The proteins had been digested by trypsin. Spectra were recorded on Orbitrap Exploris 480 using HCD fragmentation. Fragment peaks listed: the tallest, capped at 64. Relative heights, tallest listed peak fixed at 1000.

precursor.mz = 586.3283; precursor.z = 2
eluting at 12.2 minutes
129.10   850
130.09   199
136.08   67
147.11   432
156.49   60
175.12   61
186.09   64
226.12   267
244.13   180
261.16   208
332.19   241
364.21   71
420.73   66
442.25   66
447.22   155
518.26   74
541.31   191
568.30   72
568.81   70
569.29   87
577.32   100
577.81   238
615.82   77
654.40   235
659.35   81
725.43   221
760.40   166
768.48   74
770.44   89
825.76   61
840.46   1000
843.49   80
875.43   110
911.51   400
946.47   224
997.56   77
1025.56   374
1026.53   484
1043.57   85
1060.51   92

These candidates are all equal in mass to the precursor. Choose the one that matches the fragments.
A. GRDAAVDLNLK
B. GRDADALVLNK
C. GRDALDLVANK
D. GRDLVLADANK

Choose D, GRDLVLADANK. Matched ions (b and y): 3 for A, 5 for B, 8 for C and 14 for D.

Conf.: 0.99
Identified fragments: 129.10 [y1-H2O+] | 130.09 [y1-NH3+] | 147.11 [y1+] | 186.09 [int AN] | 244.13 [y2-NH3+] | 261.16 [y2+] | 332.19 [y3+] | 420.73 [b8++] | 442.25 [b4+] | 447.22 [y4+] | 518.26 [y5+] | 541.31 [b5+] | 577.32 [precursor-H2O++] | 577.81 [precursor-NH3++] | 654.40 [b6+] | 725.43 [b7+] | 840.46 [b8+] | 843.49 [y8+] | 911.51 [b9+] | 1025.56 [b10+]
Probably co-isolated: INADTENIGAR/2 at m/z 587.30, with 175.12 [y1+] | 659.35 [y6+] | 760.40 [y7+] | 875.43 [y8+] | 946.47 [y9+] | 1060.51 [y10+]